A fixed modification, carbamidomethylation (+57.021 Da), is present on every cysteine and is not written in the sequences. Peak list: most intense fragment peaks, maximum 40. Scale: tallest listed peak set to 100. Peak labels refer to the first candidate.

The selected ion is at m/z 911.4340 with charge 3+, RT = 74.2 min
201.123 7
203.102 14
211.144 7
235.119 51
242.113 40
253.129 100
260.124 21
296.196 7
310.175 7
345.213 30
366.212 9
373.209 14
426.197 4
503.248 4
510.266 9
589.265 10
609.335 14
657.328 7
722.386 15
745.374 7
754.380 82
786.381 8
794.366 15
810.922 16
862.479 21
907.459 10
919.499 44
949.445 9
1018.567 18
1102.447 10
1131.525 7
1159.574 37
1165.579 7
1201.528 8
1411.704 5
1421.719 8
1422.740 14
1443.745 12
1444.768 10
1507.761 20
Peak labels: {"y2 +PH": 253.129, "y3 +L": 366.212, "y6 +GYA": 657.328, "y7 +E": 786.381, "y8 +Y": 949.445, "y10 +PI": 1159.574, "b2 +TT": 203.102, "b3 +G": 260.124, "b4 +I": 373.209, "y2-H2O": 235.119, "b3-H2O": 242.113, "a4": 345.213, "internal-PIYE": 503.248}
Assignment: TTGIVM[+15.9949]DSGDGVSHTVPIYEGYALPH
Match confidence: strong, 85%
Formula: C120H182N30O41S
Theoretical neutral mass: 2731.2799 Da
Precursor error: +0.1 ppm
Matched intensity: 46%
Bond coverage: 9 of 25
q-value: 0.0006
From protein: Actin (PANT1444_LOCUS18605, A0A6T7U5C1)
Neutral mass: 2731.280 Da
Cleavage: one end was not made by the enzyme
Order not fixed by the main ion series: V5-V16, P17-I18, G21-A23, P25-H26

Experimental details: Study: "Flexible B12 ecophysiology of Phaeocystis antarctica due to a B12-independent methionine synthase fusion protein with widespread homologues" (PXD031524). Sample origin: Phaeocystis antarctica. The study examines how the Antarctic haptophyte Phaeocystis antarctica responds to a matrix of iron and vitamin B12 conditions, testing whether it requires B12. Cultures were analysed by label-free shotgun proteomics with proteogenomics, which detected a B12-independent methionine synthase fusion protein (MetE-fusion). The digestion used trypsin. Acquisition was done on Q Exactive.